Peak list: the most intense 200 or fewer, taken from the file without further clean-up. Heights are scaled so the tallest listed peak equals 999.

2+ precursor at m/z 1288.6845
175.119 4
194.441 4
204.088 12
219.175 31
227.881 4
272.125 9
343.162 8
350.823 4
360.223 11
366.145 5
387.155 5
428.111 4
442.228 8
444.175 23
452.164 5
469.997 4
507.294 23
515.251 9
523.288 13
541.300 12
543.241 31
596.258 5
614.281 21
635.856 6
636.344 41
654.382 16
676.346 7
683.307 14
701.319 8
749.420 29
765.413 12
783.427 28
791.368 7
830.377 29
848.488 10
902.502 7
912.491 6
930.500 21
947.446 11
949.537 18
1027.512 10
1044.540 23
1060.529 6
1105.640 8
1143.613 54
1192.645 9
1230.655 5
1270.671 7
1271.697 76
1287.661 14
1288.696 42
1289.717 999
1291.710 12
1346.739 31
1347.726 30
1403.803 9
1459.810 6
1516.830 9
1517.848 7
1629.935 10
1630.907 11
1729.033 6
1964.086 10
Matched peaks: 360.223 (y3 +NVK) | 507.294 (y4 +F) | 636.344 (y5 +E) | 749.420 (y6 +L) | 848.488 (y7 +V) | 949.537 (y8 +T) | 1105.640 (y10 +GV) | 1192.645 (y11 +S) | 1516.830 (y14 +NLP) | 1629.935 (y15 +L) | 272.125 (b2 +[+57.0215]-VD) | 387.155 (b3 +D) | 444.175 (b4 +G) | 543.241 (b5 +V) | 614.281 (b6 +A) | 701.319 (b7 +S) | 947.446 (b9 +FV) | 1060.529 (b10 +L) | 1271.697 (y12-H2O) | 596.258 (b6-H2O) | 683.307 (b7-H2O) | 830.377 (b8-H2O) | 515.251 (a5) | 343.162 (int(DGVA)) | 442.228 (int(PSGVT)) | 541.300 (int(PSGVTV))
Peptide matches:
1. [+57.0215]-VDDGVASFVLNLPSGVTVLEFNVK	0.75
Observed mass: 2575.354 Da

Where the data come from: The sample was obtained from Homo sapiens. The study compares the glomerular proteome of two forms of C3 glomerulopathy, dense deposit disease and C3 glomerulonephritis, to explain why deposits appear dense only in dense deposit disease. Glomeruli were laser-microdissected from kidney biopsies of patient cases and controls and analysed by label-free LC-MS/MS. Conditions of this sample: material: laser-microdissected glomeruli (FFPE kidney biopsy); clinical group: dense deposit disease. Proteins were proteolysed with trypsin.